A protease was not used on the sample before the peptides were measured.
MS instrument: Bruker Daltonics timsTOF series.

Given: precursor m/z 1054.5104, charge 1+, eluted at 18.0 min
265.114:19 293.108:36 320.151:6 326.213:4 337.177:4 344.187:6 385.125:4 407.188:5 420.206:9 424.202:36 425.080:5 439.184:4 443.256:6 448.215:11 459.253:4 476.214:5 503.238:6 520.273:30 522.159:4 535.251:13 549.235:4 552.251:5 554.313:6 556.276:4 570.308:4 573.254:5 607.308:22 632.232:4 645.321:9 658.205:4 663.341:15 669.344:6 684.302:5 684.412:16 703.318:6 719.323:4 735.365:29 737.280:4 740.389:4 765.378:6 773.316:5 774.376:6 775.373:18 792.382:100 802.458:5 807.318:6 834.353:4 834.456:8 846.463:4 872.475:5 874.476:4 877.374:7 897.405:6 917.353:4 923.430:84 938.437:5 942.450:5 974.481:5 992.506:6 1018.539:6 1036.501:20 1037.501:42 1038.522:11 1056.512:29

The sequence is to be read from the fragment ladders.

From precursor m/z 1054.5104 and charge 1+, the neutral mass comes to 1053.503 Da.

Take water plus a proton (19.018) as the start and read the y series from the C-terminus:
y(n) 520.273: +501.255 = a stretch of undetermined residues
y(n) 607.308: +87.035 = S
y(n) 735.365: +128.057 = Q
The gap from the last y ion to the whole peptide (MH+) is 319.15, which corresponds to a gap that fits R + Y (order open)

From a start of one proton (1.007), the b ions read from the N-terminal end:
b(n) 320.151: +319.144 = a stretch of undetermined residues
b(n) 448.215: +128.064 = Q
b(n) 535.251: +87.036 = S
b(n) 663.341: +128.090 = K
b(n) 792.382: +129.041 = E
b(n) 923.430: +131.048 = M
Beyond the last b ion, up to the whole peptide (MH+, less water): 113.07 = L/I

Result: {319.144}QSKEML, incomplete where a mass is shown. Leu and Ile weigh the same, so both are written L.

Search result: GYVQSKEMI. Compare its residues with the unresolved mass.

The gap of 319.144 is GYV, calculated 319.153.
Its calculated mass is 1053.516 Da, and the precursor gives 1053.503.

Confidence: almost certain, 99%
Assignments:
b3 320.151
int(QSK) 344.187
int(VQSK) 443.256
b4 448.215
int(SKEM) 476.214
y4-17 503.238
y4 520.273
b5 535.251
y5 607.308
b6-18 645.321
b6 663.341
y6 735.365
b7-18 774.376
b7-17 775.373
b7 792.382
b8 923.430
precursor-18 1036.501
precursor-17 1037.501